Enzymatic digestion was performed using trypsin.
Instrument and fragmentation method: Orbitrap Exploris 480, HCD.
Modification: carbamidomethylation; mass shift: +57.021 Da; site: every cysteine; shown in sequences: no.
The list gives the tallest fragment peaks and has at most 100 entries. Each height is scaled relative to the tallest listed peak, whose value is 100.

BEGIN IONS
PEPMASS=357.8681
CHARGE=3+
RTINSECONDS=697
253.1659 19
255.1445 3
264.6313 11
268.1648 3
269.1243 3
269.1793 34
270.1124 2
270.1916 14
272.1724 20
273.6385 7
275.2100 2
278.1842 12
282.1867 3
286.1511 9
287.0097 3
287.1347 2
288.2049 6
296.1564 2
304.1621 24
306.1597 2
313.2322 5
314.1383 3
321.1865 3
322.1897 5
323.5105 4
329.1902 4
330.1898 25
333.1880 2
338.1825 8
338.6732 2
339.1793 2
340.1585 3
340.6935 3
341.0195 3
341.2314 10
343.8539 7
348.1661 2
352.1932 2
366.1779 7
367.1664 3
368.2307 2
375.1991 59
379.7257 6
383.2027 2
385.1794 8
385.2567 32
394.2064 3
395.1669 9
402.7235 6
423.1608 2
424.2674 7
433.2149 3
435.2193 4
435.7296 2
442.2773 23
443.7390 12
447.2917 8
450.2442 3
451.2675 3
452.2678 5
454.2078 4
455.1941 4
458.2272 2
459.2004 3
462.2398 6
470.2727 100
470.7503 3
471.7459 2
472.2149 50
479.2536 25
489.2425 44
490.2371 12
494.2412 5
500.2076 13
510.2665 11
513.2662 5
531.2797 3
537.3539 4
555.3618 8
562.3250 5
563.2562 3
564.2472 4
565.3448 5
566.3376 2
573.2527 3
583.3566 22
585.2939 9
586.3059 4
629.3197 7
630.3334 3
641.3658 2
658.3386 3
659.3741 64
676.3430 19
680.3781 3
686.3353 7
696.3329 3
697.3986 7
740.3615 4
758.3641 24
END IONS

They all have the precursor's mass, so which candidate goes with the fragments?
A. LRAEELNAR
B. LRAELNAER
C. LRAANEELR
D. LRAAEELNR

B; LRAELNAER. Count the b and y ions that match: 3 for A, 8 for B, 3 for C and 3 for D.

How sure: confident, 99%
Identified fragments: 253.1659 b2-NH3 | 270.1916 b2 | 286.1511 y2-H2O | 287.1347 y2-NH3 | 304.1621 y2 | 313.2322 a3 | 340.6935 b6-NH3(2+) | 341.2314 b3 | 352.1932 p-NH3(3+) | 375.1991 y3 | 442.2773 a4 | 470.2727 b4 | 470.7503 y8-H2O(2+) | 472.2149 y4-NH3 | 489.2425 y4 | 555.3618 a5 | 565.3448 b5-H2O | 583.3566 b5 | 585.2939 y5-NH3 | 680.3781 b6-NH3 | 697.3986 b6